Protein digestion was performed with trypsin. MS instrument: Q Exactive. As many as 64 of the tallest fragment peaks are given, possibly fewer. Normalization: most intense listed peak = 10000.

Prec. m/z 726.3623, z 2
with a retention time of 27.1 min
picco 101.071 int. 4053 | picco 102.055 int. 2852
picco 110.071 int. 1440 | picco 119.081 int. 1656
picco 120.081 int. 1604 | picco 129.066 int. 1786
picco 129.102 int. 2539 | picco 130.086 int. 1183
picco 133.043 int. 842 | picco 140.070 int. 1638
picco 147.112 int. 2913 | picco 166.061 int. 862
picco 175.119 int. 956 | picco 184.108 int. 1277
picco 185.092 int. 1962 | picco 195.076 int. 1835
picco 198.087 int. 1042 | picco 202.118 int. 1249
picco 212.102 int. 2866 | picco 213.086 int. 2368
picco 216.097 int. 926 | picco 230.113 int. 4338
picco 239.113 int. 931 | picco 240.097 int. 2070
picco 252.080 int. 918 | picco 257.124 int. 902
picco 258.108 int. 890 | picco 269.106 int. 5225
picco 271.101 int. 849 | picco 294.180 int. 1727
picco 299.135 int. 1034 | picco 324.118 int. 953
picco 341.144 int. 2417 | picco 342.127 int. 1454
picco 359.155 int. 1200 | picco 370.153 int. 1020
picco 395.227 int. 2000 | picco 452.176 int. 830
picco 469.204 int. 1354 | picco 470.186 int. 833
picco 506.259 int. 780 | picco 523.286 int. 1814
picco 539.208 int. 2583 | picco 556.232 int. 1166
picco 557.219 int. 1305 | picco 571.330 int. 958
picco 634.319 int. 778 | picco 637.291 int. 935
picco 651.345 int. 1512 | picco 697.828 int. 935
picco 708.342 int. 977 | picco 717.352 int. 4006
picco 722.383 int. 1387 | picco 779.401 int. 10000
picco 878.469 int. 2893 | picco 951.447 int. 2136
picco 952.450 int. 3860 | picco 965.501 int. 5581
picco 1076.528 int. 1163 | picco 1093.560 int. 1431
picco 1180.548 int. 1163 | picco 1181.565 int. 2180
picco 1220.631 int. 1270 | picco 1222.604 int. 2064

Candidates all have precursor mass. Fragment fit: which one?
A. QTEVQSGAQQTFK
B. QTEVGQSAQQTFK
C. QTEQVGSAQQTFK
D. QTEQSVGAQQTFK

D, namely QTEQSVGAQQTFK. b and y ions with a match: 11 for A, 10 for B, 11 for C and 13 for D.

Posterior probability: 99%
Peak labels:
ion	m/z
a1	101.07
imm E	102.06
imm F	120.08
GA internal	129.07
y1-18	129.10
y1-17	130.09
y1	147.11
QS-18 internal	198.09
a2	202.12
b2-18	212.10
b2-17	213.09
QS internal	216.10
b2	230.11
EQ-18 internal	240.10
QQ internal	257.12
EQ internal	258.11
y2	294.18
b3-18	341.14
b3-17	342.13
b3	359.16
y3	395.23
b4-18	469.20
b4-17	470.19
y4-17	506.26
y4	523.29
b5-18	556.23
b5-17	557.22
y5-17	634.32
y5	651.35
precursor-18^2	717.35
y6	722.38
y7	779.40
y8	878.47
y9	965.50
y10-17	1076.53
y10	1093.56
y11	1222.60